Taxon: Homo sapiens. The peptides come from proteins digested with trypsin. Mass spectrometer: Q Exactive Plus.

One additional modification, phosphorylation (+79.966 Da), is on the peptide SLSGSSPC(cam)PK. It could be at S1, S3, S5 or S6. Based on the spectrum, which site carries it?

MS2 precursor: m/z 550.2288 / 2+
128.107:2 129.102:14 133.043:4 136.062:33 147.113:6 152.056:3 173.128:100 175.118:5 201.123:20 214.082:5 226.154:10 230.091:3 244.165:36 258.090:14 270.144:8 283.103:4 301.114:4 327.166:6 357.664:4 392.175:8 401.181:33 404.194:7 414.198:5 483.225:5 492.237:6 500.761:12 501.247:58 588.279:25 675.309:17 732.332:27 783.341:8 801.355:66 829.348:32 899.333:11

S3 carries the modification: SLS(ph)GSSPC(cam)PK. Looking at b2+ at 201.123 and y8+ at 899.333, the match is with S3, not with S1. Take y6+ at 675.309 and y7+ at 732.332: this evidence fits S3 and not S5. y5+ at 588.279, y6+ at 675.309 and y7+ at 732.332 will fit S3 but will not fit S6.

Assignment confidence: 99%
Interpreted peaks:
- 129.10: y1-H2O+
- 133.04: imm C(cam)
- 147.11: y1+
- 173.13: a2+
- 201.12: b2+
- 226.15: y2-H2O+
- 244.17: y2+
- 258.09: internal PC(cam)
- 270.14: b3-H3PO4+
- 327.17: b4-H3PO4+
- 357.66: y7-H2O++
- 401.18: y8-H3PO4++
- 404.19: y3+
- 414.20: b5-H3PO4+
- 501.25: y4+
- 588.28: y5+
- 675.31: y6+
- 732.33: y7+
- 801.36: y8-H3PO4+
- 899.33: y8+